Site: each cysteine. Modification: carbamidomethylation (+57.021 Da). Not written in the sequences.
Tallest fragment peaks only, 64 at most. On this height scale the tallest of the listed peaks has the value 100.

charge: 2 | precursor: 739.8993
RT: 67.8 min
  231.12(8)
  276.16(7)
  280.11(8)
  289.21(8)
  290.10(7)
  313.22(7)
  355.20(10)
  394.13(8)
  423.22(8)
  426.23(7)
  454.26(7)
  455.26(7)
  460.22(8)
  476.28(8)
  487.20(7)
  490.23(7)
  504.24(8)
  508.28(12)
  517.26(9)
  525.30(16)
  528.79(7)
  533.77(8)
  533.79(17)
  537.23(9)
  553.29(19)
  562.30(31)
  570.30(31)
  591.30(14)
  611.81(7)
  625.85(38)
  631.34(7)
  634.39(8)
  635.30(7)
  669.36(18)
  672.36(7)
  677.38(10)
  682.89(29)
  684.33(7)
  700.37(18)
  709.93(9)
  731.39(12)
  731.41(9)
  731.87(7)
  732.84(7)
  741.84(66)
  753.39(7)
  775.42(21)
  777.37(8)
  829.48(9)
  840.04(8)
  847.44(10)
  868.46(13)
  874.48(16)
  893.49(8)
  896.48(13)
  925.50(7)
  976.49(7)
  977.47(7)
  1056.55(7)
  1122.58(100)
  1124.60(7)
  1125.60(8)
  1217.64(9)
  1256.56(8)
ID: DLKPENLVFFEK
Confidence in the match: 99%
Monoisotopic mass: 1477.7817 Da | Precursor mass error: +1.6 ppm | Intensity explained: 35% | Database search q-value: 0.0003
Peak identities: y2 = 276.16, y3 = 423.22, y4 = 570.30, y5 = 669.36, y7 = 896.48, y9 = 1122.58, y10^2 = 625.85, b4 = 454.26, b8^2 = 455.26, b9^2 = 528.79, parent-NH3^2 = 731.39, int KPE = 355.20, int PENLV = 553.29, int PENLVF = 700.37

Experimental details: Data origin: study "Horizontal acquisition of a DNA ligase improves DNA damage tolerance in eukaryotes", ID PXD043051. Derived from Adineta vaga. Sample details: material: whole animal soluble protein extract. The proteins underwent trypsin digestion. Spectra from timsTOF Pro.